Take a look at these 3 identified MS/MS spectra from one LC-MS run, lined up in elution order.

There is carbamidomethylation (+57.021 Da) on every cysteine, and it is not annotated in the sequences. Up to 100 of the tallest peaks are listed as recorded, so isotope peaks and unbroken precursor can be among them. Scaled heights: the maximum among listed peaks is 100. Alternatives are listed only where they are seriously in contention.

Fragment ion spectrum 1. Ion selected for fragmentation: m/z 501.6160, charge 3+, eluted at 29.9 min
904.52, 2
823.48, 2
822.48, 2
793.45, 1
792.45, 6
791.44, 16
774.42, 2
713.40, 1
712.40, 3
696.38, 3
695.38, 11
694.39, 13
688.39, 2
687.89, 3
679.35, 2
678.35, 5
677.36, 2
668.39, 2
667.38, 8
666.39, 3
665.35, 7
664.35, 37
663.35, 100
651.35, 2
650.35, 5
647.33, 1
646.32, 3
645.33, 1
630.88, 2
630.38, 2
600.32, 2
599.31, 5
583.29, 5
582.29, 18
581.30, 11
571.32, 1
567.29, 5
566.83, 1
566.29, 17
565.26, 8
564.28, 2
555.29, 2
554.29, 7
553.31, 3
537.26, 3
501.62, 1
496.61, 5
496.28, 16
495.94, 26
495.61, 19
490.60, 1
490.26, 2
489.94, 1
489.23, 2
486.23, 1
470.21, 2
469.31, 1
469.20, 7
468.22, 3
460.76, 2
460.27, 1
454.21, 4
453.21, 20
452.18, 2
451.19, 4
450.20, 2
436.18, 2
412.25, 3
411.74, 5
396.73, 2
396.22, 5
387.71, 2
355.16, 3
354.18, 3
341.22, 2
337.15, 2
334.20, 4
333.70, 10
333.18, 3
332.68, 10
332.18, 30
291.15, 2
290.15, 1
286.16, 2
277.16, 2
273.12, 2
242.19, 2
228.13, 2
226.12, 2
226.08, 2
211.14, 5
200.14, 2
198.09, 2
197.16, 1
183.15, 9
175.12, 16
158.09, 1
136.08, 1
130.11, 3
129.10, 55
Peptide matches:
1. QDKNLIKPLYDR (confident)
Calculated mass: 1501.8253 Da | Mass error: +0.6 ppm | Intensity explained: 77% | Protein: Protein FAM13C (FAM13C, Q8NE31) | Observed mass: 1501.826 Da
What each peak is: 175.12 [y1], 290.15 [y2], 453.21 [y3], 566.29 [y4], 663.35 [y5], 332.18 [y5^2], 791.44 [y6], 396.22 [y6^2], 904.52 [y7], 630.38 [y10^2], 687.89 [y11^2], 486.23 [b4], 599.31 [b5], 712.40 [b6], 158.09 [y1-NH3], 273.12 [y2-NH3], 436.18 [y3-NH3], 645.33 [y5-H2O], 646.32 [y5-NH3], 387.71 [y6-NH3^2], 226.08 [b2-H2O], 354.18 [b3-H2O], 355.16 [b3-NH3], 468.22 [b4-H2O], 469.20 [b4-NH3], 581.30 [b5-H2O], 582.29 [b5-NH3], 291.15 [b5-H2O^2], 694.39 [b6-H2O], 695.38 [b6-NH3], 822.48 [b7-H2O], 411.74 [b7-H2O^2], 460.27 [b8-H2O^2], 460.76 [b8-NH3^2], 571.32 [a5], 495.61 [precursor-H2O^3], 495.94 [precursor-NH3^3], 501.62 [precursor^3], 183.15 [int(PL-CO)], 200.14 [int(NL-CO)], 211.14 [int(PL)], 228.13 [int(NL)], 242.19 [int(IK)], 341.22 [int(NLI)], 469.31 [int(KNLI)], 489.23 [int(PLYD)], 136.08 [imm. Y], 332.68 [y5^2+i], 333.18 [y5^2+2i], 396.73 [y6^2+i], 412.25 [b7-H2O^2+i], 454.21 [y3+i], 470.21 [b4-NH3+i], 496.28 [precursor-NH3^3+i], 496.61 [precursor-NH3^3+2i], 567.29 [y4+i], 583.29 [b5-NH3+i], 600.32 [b5+i], 630.88 [y10^2+i], 647.33 [y5-NH3+i], 664.35 [y5+i], 665.35 [y5+2i], 688.39 [y11^2+i], 696.38 [b6-NH3+i], 713.40 [b6+i], 792.45 [y6+i], 793.45 [y6+2i], 823.48 [b7-H2O+i]

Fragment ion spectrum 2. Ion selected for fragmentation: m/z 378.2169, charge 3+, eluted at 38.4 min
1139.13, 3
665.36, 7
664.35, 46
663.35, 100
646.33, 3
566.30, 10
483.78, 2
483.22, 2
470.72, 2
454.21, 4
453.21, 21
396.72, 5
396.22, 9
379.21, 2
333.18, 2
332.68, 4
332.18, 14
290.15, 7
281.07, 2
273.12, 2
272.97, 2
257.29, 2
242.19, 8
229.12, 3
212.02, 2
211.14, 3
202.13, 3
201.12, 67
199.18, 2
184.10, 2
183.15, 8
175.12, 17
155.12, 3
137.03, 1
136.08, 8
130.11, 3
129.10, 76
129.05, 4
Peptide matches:
1. N(deam)LIKPLYDR (confident)
Calculated mass: 1131.6288 Da | Mass error: +0.1 ppm | Intensity explained: 76% | Protein: Protein FAM13C (FAM13C, Q8NE31) | Observed mass: 1131.629 Da
What each peak is: 175.12 [y1], 290.15 [y2], 453.21 [y3], 566.30 [y4], 663.35 [y5], 332.18 [y5^2], 396.22 [y6^2], 229.12 [b2], 273.12 [y2-NH3], 646.33 [y5-NH3], 201.12 [a2], 183.15 [int(PL-CO)], 211.14 [int(PL)], 242.19 [int(IK)], 136.08 [imm. Y], 202.13 [a2+i], 332.68 [y5^2+i], 333.18 [y5^2+2i], 396.72 [y6^2+i], 454.21 [y3+i], 664.35 [y5+i], 665.36 [y5+2i]

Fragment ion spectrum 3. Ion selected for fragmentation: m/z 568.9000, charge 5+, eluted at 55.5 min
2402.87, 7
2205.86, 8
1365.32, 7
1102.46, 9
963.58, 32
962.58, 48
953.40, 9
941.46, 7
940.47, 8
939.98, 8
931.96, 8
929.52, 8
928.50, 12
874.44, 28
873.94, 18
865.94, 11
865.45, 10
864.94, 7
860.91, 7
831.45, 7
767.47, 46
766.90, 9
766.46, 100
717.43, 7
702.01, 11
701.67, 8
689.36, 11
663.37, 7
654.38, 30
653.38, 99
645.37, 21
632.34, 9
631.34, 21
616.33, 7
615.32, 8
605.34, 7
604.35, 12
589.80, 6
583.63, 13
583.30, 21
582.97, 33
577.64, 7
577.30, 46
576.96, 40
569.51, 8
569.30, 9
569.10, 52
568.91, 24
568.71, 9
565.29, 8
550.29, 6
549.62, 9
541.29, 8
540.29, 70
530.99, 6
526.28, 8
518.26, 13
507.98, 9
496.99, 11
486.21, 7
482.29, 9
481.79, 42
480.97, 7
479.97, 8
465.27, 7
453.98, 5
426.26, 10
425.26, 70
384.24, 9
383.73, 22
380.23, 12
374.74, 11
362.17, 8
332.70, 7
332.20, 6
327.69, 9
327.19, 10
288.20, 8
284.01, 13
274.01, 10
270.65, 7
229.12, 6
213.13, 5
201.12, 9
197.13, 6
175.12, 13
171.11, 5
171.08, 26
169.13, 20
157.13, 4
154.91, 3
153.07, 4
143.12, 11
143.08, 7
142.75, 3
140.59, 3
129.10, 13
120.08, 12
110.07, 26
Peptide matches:
1. (ac)-EVKPPALSMSNLHEATMPVLLDHLR (fairly confident)
Calculated mass: 2839.4725 Da | Mass error: -3.1 ppm | Intensity explained: 52% | Protein: Protein FAM13C (FAM13C, Q8NE31) | Observed mass: 2839.464 Da
What each peak is: 175.12 [y1], 288.20 [y2], 425.26 [y3], 213.13 [y3^2], 540.29 [y4], 270.65 [y4^2], 653.38 [y5], 327.19 [y5^2], 766.46 [y6], 383.73 [y6^2], 962.58 [y8], 481.79 [y8^2], 549.62 [b15^3], 874.44 [b16^2], 939.98 [b17^2], 689.36 [y12-NH3^2], 380.23 [b7-H2O^2], 589.80 [b11-H2O^2], 865.45 [b16-H2O^2], 865.94 [b16-NH3^2], 169.13 [int(PV-CO)], 197.13 [int(PV)], 201.12 [int(LS)], 229.12 [int(LD)], 110.07 [imm. H], 384.24 [y6^2+i], 426.26 [y3+i], 482.29 [y8^2+i], 541.29 [y4+i], 654.38 [y5+i], 767.47 [y6+i], 940.47 [b17^2+i], 963.58 [y8+i]

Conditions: The material is from Homo sapiens. Peptides were generated by digestion with trypsin. The method of fragmentation was HCD.